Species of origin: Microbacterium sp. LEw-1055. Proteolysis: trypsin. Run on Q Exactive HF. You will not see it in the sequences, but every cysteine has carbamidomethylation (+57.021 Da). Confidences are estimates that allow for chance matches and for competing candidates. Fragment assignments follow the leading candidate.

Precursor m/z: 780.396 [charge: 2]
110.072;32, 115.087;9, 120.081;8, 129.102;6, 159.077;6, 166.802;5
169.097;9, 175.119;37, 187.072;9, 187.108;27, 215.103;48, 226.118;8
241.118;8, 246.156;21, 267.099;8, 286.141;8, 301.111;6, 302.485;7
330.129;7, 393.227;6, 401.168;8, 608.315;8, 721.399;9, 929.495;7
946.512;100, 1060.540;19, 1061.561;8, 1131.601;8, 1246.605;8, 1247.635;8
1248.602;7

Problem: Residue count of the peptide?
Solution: The peptide is 14 residues long.

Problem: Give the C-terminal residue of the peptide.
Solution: R, arginine.

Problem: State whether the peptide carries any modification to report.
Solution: No, nothing to report.

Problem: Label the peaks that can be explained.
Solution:
120.081: immonium F
159.077: internal DA-CO
175.119: y1
187.072: internal DA
187.108: a2
215.103: b2
226.118: internal PQ
286.141: internal VDA
301.111: internal DAN
330.129: internal DVD
393.227: y3
401.168: internal DVDA
608.315: y5
721.399: y6
946.512: y8

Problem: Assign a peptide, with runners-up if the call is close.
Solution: VDVDANPQLSQAFR (confidence 98%)

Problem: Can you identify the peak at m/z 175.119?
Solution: It is y1 at m/z 175.119: the last residue (R), charge 1+.

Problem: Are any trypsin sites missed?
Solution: Count: 0.

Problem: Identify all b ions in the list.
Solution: b2.

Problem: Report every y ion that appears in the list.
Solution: y1, y3, y5, y6 and y8.